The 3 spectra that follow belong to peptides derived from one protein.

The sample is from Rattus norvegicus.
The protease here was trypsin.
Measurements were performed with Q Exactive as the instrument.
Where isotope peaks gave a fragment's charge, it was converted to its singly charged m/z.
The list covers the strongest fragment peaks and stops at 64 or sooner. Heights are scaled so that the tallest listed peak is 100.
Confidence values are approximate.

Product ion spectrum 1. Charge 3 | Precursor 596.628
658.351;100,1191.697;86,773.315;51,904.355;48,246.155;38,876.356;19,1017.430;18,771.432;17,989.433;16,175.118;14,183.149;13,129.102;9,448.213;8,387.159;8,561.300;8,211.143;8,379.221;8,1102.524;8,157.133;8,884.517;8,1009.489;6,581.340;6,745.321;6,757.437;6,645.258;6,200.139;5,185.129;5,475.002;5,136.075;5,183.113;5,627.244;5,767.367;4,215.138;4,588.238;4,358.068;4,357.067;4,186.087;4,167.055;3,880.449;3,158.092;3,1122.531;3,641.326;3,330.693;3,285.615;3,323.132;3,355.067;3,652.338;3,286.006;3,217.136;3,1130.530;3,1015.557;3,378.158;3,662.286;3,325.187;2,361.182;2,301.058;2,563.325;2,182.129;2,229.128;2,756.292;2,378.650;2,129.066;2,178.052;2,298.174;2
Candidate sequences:
* RDDNSGQMLLPLSDAR: 99%
What each peak is:
658.351;100 (y6),1191.697;86 (none),773.315;51 (b7),904.355;48 (b8),246.155;38 (y2),876.356;19 (a8),1017.430;18 (b9),771.432;17 (y7),989.433;16 (none),175.118;14 (y1),183.149;13 (internal LP-CO),129.102;9 (none),448.213;8 (y4),387.159;8 (b3),561.300;8 (y5),211.143;8 (internal LP),379.221;8 (none),1102.524;8 (a10),157.133;8 (none),884.517;8 (y8),1009.489;6 (none),581.340;6 (none),745.321;6 (a7),757.437;6 (none),645.258;6 (b6),200.139;5 (none),185.129;5 (none),475.002;5 (none),136.075;5 (none),183.113;5 (none),627.244;5 (b6-H2O),767.367;4 (none),215.138;4 (none),588.238;4 (b5),358.068;4 (none),357.067;4 (none),186.087;4 (internal GQ),167.055;3 (none),880.449;3 (none),158.092;3 (y1-NH3),1122.531;3 (none),641.326;3 (y6-NH3),330.693;3 (none),285.615;3 (b5-H2O++),323.132;3 (b6++),355.067;3 (none),652.338;3 (none),286.006;3 (none),217.136;3 (none),1130.530;3 (b10),1015.557;3 (y9),378.158;3 (b7-H2O++),662.286;3 (none),325.187;2 (none),361.182;2 (y3),301.058;2 (none),563.325;2 (none),182.129;2 (none),229.128;2 (y2-NH3),756.292;2 (b7-NH3),378.650;2 (b7-NH3++),129.066;2 (none),178.052;2 (none),298.174;2 (internal PLS)

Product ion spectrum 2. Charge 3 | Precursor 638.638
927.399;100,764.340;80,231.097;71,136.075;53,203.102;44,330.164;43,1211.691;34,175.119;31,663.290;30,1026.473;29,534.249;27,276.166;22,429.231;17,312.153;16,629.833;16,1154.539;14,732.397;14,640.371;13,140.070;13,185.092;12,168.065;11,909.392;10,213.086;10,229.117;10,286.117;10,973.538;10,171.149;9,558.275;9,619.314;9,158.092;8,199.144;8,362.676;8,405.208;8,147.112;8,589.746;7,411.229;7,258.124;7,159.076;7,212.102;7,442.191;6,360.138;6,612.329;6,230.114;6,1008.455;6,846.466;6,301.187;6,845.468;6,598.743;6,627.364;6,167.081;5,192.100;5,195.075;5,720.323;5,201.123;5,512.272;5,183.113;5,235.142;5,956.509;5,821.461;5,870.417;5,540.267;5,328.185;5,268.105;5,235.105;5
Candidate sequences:
* TEVVETTQVYTEEETR: 99%
What each peak is:
927.399;100 (y7),764.340;80 (y6),231.097;71 (b2),136.075;53 (imm(Y)),203.102;44 (a2),330.164;43 (b3),1211.691;34 (none),175.119;31 (y1),663.290;30 (y5),1026.473;29 (y8),534.249;27 (y4),276.166;22 (y2),429.231;17 (b4),312.153;16 (b3-H2O),629.833;16 (none),1154.539;14 (y9),732.397;14 (none),640.371;13 (none),140.070;13 (none),185.092;12 (none),168.065;11 (none),909.392;10 (y7-H2O),213.086;10 (b2-H2O),229.117;10 (internal EV),286.117;10 (none),973.538;10 (none),171.149;9 (internal VV-CO),558.275;9 (b5),619.314;9 (none),158.092;8 (y1-NH3),199.144;8 (internal VV),362.676;8 (none),405.208;8 (y3),147.112;8 (none),589.746;7 (none),411.229;7 (b4-H2O),258.124;7 (none),159.076;7 (none),212.102;7 (internal TQ-H2O),442.191;6 (none),360.138;6 (internal TEE),612.329;6 (none),230.114;6 (internal TQ),1008.455;6 (y8-H2O),846.466;6 (none),301.187;6 (none),845.468;6 (none),598.743;6 (none),627.364;6 (none),167.081;5 (none),192.100;5 (none),195.075;5 (none),720.323;5 (none),201.123;5 (internal EV-CO),512.272;5 (none),183.113;5 (none),235.142;5 (none),956.509;5 (none),821.461;5 (none),870.417;5 (b8-H2O),540.267;5 (b5-H2O),328.185;5 (internal EVV),268.105;5 (none),235.105;5 (none)

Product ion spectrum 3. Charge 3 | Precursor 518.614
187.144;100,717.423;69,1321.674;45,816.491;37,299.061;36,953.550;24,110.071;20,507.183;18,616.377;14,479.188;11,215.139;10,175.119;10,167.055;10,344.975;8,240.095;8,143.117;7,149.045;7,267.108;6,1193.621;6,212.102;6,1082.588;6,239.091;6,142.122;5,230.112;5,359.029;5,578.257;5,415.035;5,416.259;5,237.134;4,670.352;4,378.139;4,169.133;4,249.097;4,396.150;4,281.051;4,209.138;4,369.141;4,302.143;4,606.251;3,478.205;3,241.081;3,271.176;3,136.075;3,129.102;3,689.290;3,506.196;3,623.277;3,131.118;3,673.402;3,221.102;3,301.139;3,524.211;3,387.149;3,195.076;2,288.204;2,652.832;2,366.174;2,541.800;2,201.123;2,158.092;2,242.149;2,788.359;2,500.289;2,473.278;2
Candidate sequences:
* TLQEEHVTVTQLR: 99%
What each peak is:
187.144;100 (a2),717.423;69 (y6),1321.674;45 (y11-H2O),816.491;37 (y7),299.061;36 (none),953.550;24 (y8),110.071;20 (imm(H)),507.183;18 (none),616.377;14 (y5),479.188;11 (none),215.139;10 (b2),175.119;10 (y1),167.055;10 (none),344.975;8 (none),240.095;8 (none),143.117;7 (none),149.045;7 (none),267.108;6 (internal EH),1193.621;6 (y10-H2O),212.102;6 (internal TQ-H2O),1082.588;6 (y9),239.091;6 (none),142.122;5 (none),230.112;5 (internal TQ),359.029;5 (none),578.257;5 (none),415.035;5 (none),416.259;5 (y3),237.134;4 (internal HV),670.352;4 (y11++),378.139;4 (internal EEH-H2O),169.133;4 (none),249.097;4 (internal EH-H2O),396.150;4 (internal EEH),281.051;4 (none),209.138;4 (internal HV-CO),369.141;4 (internal QEE-H2O),302.143;4 (none),606.251;3 (none),478.205;3 (none),241.081;3 (none),271.176;3 (y2-NH3),136.075;3 (none),129.102;3 (none),689.290;3 (none),506.196;3 (none),623.277;3 (none),131.118;3 (none),673.402;3 (none),221.102;3 (none),301.139;3 (none),524.211;3 (internal QEEH),387.149;3 (internal QEE),195.076;2 (none),288.204;2 (y2),652.832;2 (none),366.174;2 (internal EHV),541.800;2 (y9++),201.123;2 (internal VT),158.092;2 (y1-NH3),242.149;2 (internal LQ),788.359;2 (none),500.289;2 (none),473.278;2 (none)

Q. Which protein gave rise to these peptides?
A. Plectin (Plec, P30427).